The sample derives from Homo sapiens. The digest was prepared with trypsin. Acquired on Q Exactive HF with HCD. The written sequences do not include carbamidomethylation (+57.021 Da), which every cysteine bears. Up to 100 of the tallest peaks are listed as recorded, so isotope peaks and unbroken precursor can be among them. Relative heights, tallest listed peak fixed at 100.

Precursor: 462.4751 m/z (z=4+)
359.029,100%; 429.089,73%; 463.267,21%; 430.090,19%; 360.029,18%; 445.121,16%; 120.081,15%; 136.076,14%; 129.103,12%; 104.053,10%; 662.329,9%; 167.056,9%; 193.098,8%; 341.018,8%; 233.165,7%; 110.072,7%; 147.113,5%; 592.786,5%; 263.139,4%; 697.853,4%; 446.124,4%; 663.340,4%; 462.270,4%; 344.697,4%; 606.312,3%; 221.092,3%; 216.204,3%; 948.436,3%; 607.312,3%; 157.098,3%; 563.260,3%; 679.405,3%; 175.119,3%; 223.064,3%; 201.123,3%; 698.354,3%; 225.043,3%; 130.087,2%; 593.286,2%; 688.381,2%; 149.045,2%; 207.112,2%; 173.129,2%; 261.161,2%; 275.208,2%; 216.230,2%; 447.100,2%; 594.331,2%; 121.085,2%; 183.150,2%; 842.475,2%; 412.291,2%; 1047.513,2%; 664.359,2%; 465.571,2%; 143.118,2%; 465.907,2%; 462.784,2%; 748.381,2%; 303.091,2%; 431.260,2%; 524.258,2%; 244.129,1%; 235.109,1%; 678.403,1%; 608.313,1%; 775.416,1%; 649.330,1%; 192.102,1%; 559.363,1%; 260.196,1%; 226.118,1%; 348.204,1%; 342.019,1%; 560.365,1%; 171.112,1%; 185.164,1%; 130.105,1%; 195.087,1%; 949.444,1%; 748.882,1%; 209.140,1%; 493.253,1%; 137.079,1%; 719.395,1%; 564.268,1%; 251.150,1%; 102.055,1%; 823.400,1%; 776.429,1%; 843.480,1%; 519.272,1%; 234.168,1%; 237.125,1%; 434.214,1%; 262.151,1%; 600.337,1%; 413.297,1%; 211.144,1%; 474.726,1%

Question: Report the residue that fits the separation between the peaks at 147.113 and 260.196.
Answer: Spacing 113.083 -> leucine or isoleucine (L/I), residue mass 113.084.

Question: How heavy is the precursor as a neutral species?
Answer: Result 1845.871 Da; calc: (m/z − 1.00728) × 4.

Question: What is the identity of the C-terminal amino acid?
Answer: K (lysine).

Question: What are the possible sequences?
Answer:
* MGYTPLHVGCHYGNIK (99%)

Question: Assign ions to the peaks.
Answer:
104.053	imm M
110.072	imm H
129.103	y1-H2O+
130.087	y1-NH3+
130.105	y1-H2O+ iso1
136.076	imm Y
137.079	imm Y iso1
147.113	y1+
260.196	y2+
431.260	y4+
465.571	y12+++
465.907	y12+++ iso1
474.726	y8++
524.258	y9++
592.786	y10++
593.286	y10++ iso1
594.331	y5+
649.330	y11++
697.853	y12++
698.354	y12++ iso1
748.381	y13++
748.882	y13++ iso1
948.436	y8+
949.444	y8+ iso1
1047.513	y9+

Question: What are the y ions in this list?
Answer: y1, y2, y4, y5, y8, y9, y10, y11, y12 and y13.

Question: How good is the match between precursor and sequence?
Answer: Using the theoretical m/z of 462.4736, one obtains an error of +3.2 ppm.